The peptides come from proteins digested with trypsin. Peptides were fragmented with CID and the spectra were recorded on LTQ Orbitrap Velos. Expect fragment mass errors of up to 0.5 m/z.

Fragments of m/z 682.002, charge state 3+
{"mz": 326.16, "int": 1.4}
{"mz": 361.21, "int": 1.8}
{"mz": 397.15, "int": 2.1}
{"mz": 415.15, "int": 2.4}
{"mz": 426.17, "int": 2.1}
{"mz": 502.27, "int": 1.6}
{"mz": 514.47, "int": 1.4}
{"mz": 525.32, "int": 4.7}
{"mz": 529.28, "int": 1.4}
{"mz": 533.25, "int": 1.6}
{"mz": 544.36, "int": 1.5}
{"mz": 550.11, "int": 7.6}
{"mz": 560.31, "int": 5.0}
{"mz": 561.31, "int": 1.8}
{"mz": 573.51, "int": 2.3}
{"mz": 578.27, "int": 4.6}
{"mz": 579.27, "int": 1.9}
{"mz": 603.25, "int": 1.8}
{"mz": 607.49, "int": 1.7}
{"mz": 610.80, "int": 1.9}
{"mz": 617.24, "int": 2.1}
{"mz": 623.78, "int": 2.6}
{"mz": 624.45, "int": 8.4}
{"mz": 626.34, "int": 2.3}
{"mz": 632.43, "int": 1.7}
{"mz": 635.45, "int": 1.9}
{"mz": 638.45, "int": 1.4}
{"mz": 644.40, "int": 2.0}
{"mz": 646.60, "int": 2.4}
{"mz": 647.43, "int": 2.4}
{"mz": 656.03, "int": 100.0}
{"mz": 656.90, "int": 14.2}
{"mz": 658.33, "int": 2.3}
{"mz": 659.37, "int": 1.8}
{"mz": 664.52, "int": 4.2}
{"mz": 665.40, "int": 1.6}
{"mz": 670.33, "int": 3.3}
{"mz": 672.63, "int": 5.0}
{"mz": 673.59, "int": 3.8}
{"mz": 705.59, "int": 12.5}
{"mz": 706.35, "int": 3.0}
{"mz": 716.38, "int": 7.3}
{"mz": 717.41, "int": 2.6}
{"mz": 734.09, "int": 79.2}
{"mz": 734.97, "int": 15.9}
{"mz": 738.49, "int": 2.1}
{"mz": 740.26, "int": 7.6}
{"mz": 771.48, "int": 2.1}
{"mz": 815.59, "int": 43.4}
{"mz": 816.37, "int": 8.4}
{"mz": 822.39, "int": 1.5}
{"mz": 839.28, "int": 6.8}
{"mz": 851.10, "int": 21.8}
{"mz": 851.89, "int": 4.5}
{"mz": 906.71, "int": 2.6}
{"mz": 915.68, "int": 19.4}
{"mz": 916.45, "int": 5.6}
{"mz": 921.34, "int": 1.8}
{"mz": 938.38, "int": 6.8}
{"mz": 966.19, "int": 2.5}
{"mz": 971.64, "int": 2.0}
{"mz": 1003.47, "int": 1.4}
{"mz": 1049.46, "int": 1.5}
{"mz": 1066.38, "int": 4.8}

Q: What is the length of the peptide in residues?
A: 21 residues.

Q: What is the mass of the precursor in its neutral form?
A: 2042.984 Da = 3 × (m/z − 1.00728).

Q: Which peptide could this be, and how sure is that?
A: LTEAYGVPDAGAGSMHAALGR [0.99]

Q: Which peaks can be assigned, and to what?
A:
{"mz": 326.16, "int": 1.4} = unknown
{"mz": 361.21, "int": 1.8} = unknown
{"mz": 397.15, "int": 2.1} = b4-18
{"mz": 415.15, "int": 2.4} = b4
{"mz": 426.17, "int": 2.1} = unknown
{"mz": 502.27, "int": 1.6} = unknown
{"mz": 514.47, "int": 1.4} = unknown
{"mz": 525.32, "int": 4.7} = unknown
{"mz": 529.28, "int": 1.4} = unknown
{"mz": 533.25, "int": 1.6} = unknown
{"mz": 544.36, "int": 1.5} = unknown
{"mz": 550.11, "int": 7.6} = unknown
{"mz": 560.31, "int": 5.0} = b5-18
{"mz": 561.31, "int": 1.8} = b5-18 iso1
{"mz": 573.51, "int": 2.3} = b12^2
{"mz": 578.27, "int": 4.6} = b5
{"mz": 579.27, "int": 1.9} = b5 iso1
{"mz": 603.25, "int": 1.8} = unknown
{"mz": 607.49, "int": 1.7} = unknown
{"mz": 610.80, "int": 1.9} = unknown
{"mz": 617.24, "int": 2.1} = b6-18
{"mz": 623.78, "int": 2.6} = unknown
{"mz": 624.45, "int": 8.4} = y6
{"mz": 626.34, "int": 2.3} = unknown
{"mz": 632.43, "int": 1.7} = unknown
{"mz": 635.45, "int": 1.9} = unknown
{"mz": 638.45, "int": 1.4} = unknown
{"mz": 644.40, "int": 2.0} = unknown
{"mz": 646.60, "int": 2.4} = unknown
{"mz": 647.43, "int": 2.4} = unknown
{"mz": 656.03, "int": 100.0} = y14^2
{"mz": 656.90, "int": 14.2} = unknown
{"mz": 658.33, "int": 2.3} = unknown
{"mz": 659.37, "int": 1.8} = unknown
{"mz": 664.52, "int": 4.2} = unknown
{"mz": 665.40, "int": 1.6} = unknown
{"mz": 670.33, "int": 3.3} = unknown
{"mz": 672.63, "int": 5.0} = unknown
{"mz": 673.59, "int": 3.8} = unknown
{"mz": 705.59, "int": 12.5} = y15^2
{"mz": 706.35, "int": 3.0} = unknown
{"mz": 716.38, "int": 7.3} = b7-18
{"mz": 717.41, "int": 2.6} = b7-18 iso1
{"mz": 734.09, "int": 79.2} = y16^2
{"mz": 734.97, "int": 15.9} = unknown
{"mz": 738.49, "int": 2.1} = unknown
{"mz": 740.26, "int": 7.6} = unknown
{"mz": 771.48, "int": 2.1} = unknown
{"mz": 815.59, "int": 43.4} = y17^2
{"mz": 816.37, "int": 8.4} = unknown
{"mz": 822.39, "int": 1.5} = unknown
{"mz": 839.28, "int": 6.8} = unknown
{"mz": 851.10, "int": 21.8} = y18^2
{"mz": 851.89, "int": 4.5} = unknown
{"mz": 906.71, "int": 2.6} = unknown
{"mz": 915.68, "int": 19.4} = y19^2
{"mz": 916.45, "int": 5.6} = unknown
{"mz": 921.34, "int": 1.8} = unknown
{"mz": 938.38, "int": 6.8} = unknown
{"mz": 966.19, "int": 2.5} = y20^2
{"mz": 971.64, "int": 2.0} = unknown
{"mz": 1003.47, "int": 1.4} = unknown
{"mz": 1049.46, "int": 1.5} = unknown
{"mz": 1066.38, "int": 4.8} = unknown

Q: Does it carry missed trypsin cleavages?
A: Zero.

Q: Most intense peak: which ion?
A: The ion observed at m/z 656.03 is y14^2. It represents the last 14 residues (PDAGAGSMHAALGR), charge 2+.